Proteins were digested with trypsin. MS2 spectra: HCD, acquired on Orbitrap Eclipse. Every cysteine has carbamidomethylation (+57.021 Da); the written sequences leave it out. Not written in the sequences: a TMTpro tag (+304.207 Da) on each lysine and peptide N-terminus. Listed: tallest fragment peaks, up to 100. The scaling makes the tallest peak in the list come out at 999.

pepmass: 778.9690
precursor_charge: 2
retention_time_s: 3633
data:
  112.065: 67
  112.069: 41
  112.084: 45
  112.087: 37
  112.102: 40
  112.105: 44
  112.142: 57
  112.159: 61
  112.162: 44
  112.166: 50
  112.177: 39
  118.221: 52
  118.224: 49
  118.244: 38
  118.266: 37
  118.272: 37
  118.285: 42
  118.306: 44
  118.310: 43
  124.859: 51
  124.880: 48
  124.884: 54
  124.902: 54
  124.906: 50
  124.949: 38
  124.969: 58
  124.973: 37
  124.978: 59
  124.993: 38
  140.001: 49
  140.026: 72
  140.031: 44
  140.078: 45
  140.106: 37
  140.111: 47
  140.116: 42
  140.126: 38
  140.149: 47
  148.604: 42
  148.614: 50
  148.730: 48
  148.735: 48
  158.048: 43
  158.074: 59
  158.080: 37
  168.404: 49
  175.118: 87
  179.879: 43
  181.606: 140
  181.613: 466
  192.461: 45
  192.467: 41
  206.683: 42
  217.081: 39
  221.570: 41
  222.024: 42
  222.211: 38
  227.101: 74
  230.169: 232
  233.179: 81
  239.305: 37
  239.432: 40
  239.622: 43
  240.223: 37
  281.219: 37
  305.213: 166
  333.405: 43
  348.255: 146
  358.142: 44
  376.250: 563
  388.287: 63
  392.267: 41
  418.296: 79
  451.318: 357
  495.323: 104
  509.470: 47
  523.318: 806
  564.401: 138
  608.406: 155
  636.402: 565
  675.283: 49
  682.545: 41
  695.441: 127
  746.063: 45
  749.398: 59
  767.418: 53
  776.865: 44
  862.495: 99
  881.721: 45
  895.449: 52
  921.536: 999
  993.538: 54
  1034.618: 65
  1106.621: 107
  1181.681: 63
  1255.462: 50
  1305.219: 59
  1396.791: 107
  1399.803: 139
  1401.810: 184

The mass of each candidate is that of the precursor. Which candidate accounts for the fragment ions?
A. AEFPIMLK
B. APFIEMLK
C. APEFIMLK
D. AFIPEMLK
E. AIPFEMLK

D = AFIPEMLK. Matches (b and y ions) = 8 for A, 8 for B, 8 for C, 12 for D and 8 for E.

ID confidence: confident, 99%
Ion assignments: int PE (227.101) | cleaved tag (305.213) | a1+ (348.255) | int PEM (358.142) | b1+ (376.250) | y1+ (451.318) | a2+ (495.323) | b2+ (523.318) | y2+ (564.401) | a3+ (608.406) | b3+ (636.402) | y3+ (695.441) | b5+ (862.495) | y5+ (921.536) | b6+ (993.538) | y6+ (1034.618) | b7+ (1106.621) | y7+ (1181.681)